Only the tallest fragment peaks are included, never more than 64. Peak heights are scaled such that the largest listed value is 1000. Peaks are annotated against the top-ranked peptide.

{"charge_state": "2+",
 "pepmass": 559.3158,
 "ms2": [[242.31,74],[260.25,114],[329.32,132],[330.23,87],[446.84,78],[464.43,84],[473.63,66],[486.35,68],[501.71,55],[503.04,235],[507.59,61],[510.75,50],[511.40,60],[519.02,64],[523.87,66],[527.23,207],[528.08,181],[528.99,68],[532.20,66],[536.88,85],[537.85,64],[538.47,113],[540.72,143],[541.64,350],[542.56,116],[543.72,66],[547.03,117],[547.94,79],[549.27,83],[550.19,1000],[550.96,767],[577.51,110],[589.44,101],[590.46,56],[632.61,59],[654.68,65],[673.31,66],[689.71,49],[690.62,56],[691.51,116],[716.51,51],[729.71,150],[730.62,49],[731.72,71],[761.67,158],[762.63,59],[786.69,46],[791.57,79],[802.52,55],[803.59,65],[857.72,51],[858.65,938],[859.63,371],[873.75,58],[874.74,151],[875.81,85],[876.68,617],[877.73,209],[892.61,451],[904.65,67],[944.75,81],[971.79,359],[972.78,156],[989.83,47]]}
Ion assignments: 632.61 y_6+, 761.67 y_7+, 874.74 y_8+, 729.71 b_7+, 858.65 b_8+, 971.79 b_9+, 242.31 y_2-H2O+, 857.72 y_8-NH3+, 329.32 a_3+, 550.19 prec-H2O++, 730.62 b_7+ isotope, 762.63 y_7+ isotope, 859.63 b_8+ isotope, 875.81 y_8+ isotope, 972.78 b_9+ isotope
Ranking:
  SRLESGVELK | 95%
Mods: none
Error: +2.8 ppm
Explained intensity: 38%
Backbone bonds with an ion: 6 of 9
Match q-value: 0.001
Neutral mass: 1116.617 Da
Residues whose order the peaks leave open: S1-R2, S5-V7

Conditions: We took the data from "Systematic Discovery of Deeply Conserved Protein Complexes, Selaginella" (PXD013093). Sample from Selaginella moellendorffii. Conditions of this sample: run type: fraction series; material: green tissue; extract: native protein extract, size exclusion chromatography; fraction: SEC fraction 20. The digest was prepared with trypsin. Tandem mass spectra were obtained on Orbitrap Fusion Lumos. Low-resolution MS/MS; allow 0.5 m/z on fragment masses.